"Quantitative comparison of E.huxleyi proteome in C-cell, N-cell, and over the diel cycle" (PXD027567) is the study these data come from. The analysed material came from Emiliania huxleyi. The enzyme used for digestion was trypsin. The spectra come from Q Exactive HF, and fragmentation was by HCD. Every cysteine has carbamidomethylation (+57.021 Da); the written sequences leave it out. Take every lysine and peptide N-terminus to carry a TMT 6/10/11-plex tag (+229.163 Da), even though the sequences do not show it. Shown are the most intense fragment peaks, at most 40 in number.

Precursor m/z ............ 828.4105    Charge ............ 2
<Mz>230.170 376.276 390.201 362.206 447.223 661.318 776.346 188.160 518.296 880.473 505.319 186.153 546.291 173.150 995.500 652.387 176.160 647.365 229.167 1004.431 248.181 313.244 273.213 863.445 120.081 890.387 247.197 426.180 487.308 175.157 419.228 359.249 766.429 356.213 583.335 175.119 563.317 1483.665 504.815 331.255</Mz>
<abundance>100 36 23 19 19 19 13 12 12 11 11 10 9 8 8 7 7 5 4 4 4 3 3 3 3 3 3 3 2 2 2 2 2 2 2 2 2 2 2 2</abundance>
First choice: CGVDDNNFEK 99%
Mods: only the fixed ones | Formula: C64[13C]8H112N16[15N]2O24S | Theoretical neutral mass: 1654.8027 Da | Matched intensity: 79% | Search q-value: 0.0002 | Residues the ladder does not order: none
What each peak is: 120.081 (imm. F), 230.170 (cleaved tag), 359.249 (y(1)-NH3), 362.206 (a(1)), 376.276 (y(1)), 390.201 (b(1)), 419.228 (a(2)), 447.223 (b(2)), 487.308 (y(2)-H2O), 505.319 (y(2)), 518.296 (a(3)), 546.291 (b(3)), 652.387 (y(3)), 661.318 (b(4)), 766.429 (y(4)), 776.346 (b(5)), 863.445 (y(5)-NH3), 880.473 (y(5)), 890.387 (b(6)), 995.500 (y(6)), 1004.431 (b(7))